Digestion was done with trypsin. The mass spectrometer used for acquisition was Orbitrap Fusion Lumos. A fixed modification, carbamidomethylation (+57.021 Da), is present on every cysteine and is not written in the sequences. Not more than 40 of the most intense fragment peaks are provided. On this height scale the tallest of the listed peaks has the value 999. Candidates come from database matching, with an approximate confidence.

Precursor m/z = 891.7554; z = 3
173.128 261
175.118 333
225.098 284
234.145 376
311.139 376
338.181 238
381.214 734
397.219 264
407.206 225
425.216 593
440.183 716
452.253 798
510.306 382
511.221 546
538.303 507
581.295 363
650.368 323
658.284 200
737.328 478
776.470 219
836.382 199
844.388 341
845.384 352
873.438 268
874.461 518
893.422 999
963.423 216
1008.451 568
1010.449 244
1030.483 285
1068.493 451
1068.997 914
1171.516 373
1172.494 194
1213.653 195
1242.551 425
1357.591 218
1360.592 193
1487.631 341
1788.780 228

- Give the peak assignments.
  173.128 is a2 | 175.118 is y1 | 397.219 is a4 | 407.206 is b4-H2O | 425.216 is b4 | 510.306 is a5 | 538.303 is b5 | 650.368 is int PLHSSK | 737.328 is y6 | 893.422 is y8 | 963.423 is y17++ | 1008.451 is y9 | 1068.493 is y19++ | 1068.997 is y19++ iso1 | 1171.516 is y10 | 1242.551 is y11 | 1357.591 is y12 | 1788.780 is y16

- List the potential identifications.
  #1 SLSHLPLHSSKEDAYDGVTSENMR (0.99)

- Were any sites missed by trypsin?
  1, on the C-terminal side of K11.

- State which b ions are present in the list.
  b4 and b5.

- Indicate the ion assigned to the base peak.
  At m/z 893.422: y8, corresponding to the last 8 residues (GVTSENMR), charge 1+.